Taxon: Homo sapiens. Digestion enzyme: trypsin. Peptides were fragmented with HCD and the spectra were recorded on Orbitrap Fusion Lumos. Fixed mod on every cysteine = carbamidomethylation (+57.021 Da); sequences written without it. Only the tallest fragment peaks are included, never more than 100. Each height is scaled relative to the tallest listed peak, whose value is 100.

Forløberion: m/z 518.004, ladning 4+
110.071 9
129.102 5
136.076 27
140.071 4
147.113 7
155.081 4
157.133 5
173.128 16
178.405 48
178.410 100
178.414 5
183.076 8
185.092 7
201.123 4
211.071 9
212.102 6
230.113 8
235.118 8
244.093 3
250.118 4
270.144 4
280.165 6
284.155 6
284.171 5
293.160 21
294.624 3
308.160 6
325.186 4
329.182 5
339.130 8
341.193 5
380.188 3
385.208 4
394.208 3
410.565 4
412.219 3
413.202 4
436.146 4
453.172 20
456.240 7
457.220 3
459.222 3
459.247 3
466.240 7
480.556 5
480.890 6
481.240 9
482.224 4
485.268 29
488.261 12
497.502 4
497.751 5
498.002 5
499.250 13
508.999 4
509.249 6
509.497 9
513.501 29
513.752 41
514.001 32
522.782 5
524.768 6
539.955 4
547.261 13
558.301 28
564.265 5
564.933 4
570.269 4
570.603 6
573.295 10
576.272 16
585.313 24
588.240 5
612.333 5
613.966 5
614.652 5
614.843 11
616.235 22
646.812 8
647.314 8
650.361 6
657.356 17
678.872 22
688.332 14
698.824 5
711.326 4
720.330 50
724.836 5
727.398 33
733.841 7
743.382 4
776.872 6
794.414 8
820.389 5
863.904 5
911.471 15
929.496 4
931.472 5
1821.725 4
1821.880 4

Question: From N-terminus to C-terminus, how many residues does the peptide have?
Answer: It has 19 residues.

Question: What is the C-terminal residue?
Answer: Residue: lysine (K).

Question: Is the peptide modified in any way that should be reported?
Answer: Yes. Modification entry: oxidation on M7 and oxidation on M8.

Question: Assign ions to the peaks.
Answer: 110.071 (H immonium) | 129.102 (y1-18) | 147.113 (y1) | 212.102 (b2-18) | 230.113 (b2) | 284.171 (y2) | 293.160 (y5(2+)) | 325.186 (b3-18) | 341.193 (y3) | 412.219 (b4-18) | 413.202 (b4-17) | 456.240 (y9(2+)) | 480.556 (y13(3+)) | 480.890 (y13(3+) 13C) | 488.261 (y4) | 499.250 (b5-18) | 513.501 (p-18(4+)) | 513.752 (p-17(4+)) | 514.001 (p-17(4+) 13C) | 524.768 (y10(2+)) | 547.261 (y15(3+)) | 573.295 (y11(2+)) | 576.272 (y16(3+)) | 585.313 (y5) | 612.333 (b6-18) | 613.966 (y17(3+)) | 646.812 (y12(2+)) | 647.314 (y12(2+) 13C) | 688.332 (y13-64(2+)) | 711.326 (y13-18(2+)) | 720.330 (y13(2+)) | 733.841 (b14-18(2+)) | 743.382 (y7) | 776.872 (y14(2+)) | 820.389 (y15(2+)) | 863.904 (y16(2+)) | 911.471 (y9) | 1821.880 (y17-18)

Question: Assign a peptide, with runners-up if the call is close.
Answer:
1) QTLSSIM[+15.9949]M[+15.9949]PHPASAPFGHK - 0.99

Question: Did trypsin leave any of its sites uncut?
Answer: No, none.